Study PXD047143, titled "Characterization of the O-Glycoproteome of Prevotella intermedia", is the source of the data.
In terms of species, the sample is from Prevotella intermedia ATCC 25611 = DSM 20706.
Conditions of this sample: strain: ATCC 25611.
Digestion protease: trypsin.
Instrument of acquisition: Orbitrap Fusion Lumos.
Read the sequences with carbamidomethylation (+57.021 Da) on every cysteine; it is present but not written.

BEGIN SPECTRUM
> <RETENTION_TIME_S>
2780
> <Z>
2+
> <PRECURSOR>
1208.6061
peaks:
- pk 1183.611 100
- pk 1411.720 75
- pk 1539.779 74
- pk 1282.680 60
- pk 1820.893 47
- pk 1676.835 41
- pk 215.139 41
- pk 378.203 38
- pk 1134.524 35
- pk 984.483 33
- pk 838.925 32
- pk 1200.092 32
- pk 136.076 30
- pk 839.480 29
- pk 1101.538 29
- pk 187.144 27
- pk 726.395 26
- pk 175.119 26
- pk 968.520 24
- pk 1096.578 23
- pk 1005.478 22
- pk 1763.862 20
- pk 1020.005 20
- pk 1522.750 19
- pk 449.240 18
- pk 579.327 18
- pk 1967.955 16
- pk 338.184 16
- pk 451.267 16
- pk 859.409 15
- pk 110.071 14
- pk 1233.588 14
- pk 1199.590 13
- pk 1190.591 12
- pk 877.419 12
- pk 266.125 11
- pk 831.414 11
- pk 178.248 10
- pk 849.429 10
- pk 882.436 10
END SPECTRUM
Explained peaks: imm H (110.071) | imm Y (136.076) | y1+ (175.119) | a2+ (187.144) | b2+ (215.139) | int(HQ) (266.125) | y2+ (338.184) | b3+ (378.203) | b4+ (449.240) | y3+ (451.267) | y4+ (579.327) | y5+ (726.395) | y13++ (838.925) | y6+ (839.480) | a8+ (849.429) | b8-H2O+ (859.409) | b8+ (877.419) | y14++ (882.436) | y7+ (968.520) | y16++ (984.483) | b9+ (1005.478) | y17++ (1020.005) | y8+ (1096.578) | y18++ (1101.538) | b10+ (1134.524) | y9+ (1183.611) | prec-H2O++ (1199.590) | prec-NH3++ (1200.092) | b11+ (1233.588) | y10+ (1282.680) | y11+ (1411.720) | y12-NH3+ (1522.750) | y12+ (1539.779) | y13+ (1676.835) | y14+ (1763.862) | y15+ (1820.893) | y16+ (1967.955)
Call: TLYAFGSHQEVSQELFQLYR
Probability correct: 0.99
Competing matches: nothing close
Mods: none | Molecular formula: C111H162N28O33 | Calculated mass: 2415.1859 Da | Mass error: +4.9 ppm | Explained intensity: 97% | Bond coverage: 18 of 19